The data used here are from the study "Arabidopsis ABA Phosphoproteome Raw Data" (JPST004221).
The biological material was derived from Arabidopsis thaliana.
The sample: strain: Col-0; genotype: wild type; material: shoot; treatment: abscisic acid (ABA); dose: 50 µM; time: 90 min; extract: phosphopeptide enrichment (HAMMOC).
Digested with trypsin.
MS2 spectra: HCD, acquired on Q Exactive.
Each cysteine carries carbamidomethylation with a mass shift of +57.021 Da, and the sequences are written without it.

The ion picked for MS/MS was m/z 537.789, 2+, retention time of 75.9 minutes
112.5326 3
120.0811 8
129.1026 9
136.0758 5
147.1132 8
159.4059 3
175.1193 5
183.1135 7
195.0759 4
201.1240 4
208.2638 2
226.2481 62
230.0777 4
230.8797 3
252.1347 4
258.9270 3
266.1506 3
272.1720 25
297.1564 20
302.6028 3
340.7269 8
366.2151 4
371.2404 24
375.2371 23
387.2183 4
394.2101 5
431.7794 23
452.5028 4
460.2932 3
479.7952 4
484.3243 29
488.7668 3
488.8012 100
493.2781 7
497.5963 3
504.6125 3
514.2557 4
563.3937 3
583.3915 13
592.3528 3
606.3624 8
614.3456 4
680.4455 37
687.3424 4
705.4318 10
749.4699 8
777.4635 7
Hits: {"GGLS[Phospho]PVIVPR": 0.99}
PTMs: phosphorylation on S4 | Formula: C45H80N13O15P | Theoretical neutral mass: 1073.5634 Da | Bonds covered: 6 of 9 | Observed mass: 1073.563 Da
Annotation: 175.1193 is y1, 272.1720 is y2, 297.1564 is b4-H3PO4, 340.7269 is y6^2, 371.2404 is y3, 375.2371 is y7-H3PO4^2, 394.2101 is b5-H3PO4, 431.7794 is y8-H3PO4^2, 460.2932 is y9-H3PO4^2, 484.3243 is y4, 488.8012 is p-H3PO4^2, 493.2781 is b6-H3PO4, 583.3915 is y5, 606.3624 is b7-H3PO4, 680.4455 is y6, 705.4318 is b8-H3PO4, 749.4699 is y7-H3PO4